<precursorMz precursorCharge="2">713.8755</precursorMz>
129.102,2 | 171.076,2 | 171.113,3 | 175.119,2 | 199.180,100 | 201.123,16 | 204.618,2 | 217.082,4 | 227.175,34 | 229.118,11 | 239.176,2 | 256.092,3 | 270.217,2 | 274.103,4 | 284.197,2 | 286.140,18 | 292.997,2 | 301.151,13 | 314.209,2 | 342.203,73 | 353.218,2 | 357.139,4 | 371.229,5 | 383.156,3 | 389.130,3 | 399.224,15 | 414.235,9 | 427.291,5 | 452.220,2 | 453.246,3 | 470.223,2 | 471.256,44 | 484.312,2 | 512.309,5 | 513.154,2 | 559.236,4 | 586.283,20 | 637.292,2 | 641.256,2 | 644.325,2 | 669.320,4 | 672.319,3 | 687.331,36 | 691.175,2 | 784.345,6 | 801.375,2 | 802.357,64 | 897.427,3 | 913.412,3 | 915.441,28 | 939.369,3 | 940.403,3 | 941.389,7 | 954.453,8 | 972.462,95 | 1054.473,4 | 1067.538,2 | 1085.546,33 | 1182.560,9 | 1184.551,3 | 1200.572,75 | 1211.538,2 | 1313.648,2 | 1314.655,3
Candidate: LIDLGIDTDGLN(-nh3)GK, favoured
Precursor neutral mass: 1425.736 Da
Matched peaks: y3 (301.151), y4 (414.235), y5 (471.256), y6 (586.283), y7 (687.331), y8 (802.357), y9 (915.441), y10 (972.462), y11 (1085.546), y12 (1200.572), y13 (1313.648), b2 (227.175), b3 (342.203), b5 (512.309), y1-18 (129.102), y7-18 (669.320), y8-18 (784.345), y9-18 (897.427), y10-18 (954.453), y11-18 (1067.538), y12-18 (1182.560), a2 (199.180), a3 (314.209), a5 (484.312), int. LG (171.113), int. ID-28 (201.123), int. DT (217.082), int. ID (229.118), int. TDG-18 (256.092), int. TDG (274.103), int. LGI (284.197), int. DLG (286.140), int. DGLN(-nh3) (383.156), int. DTDG (389.130), int. IDLG (399.224), y13+i (1314.655)

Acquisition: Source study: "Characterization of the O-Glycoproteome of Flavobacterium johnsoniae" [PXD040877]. The origin of the sample is Flavobacterium johnsoniae UW101. Sample details: strain: UW101; extract: SDS-PAGE gel bands, trypsin digest. Digestion: trypsin. Measurements were performed with Orbitrap Fusion Lumos as the instrument.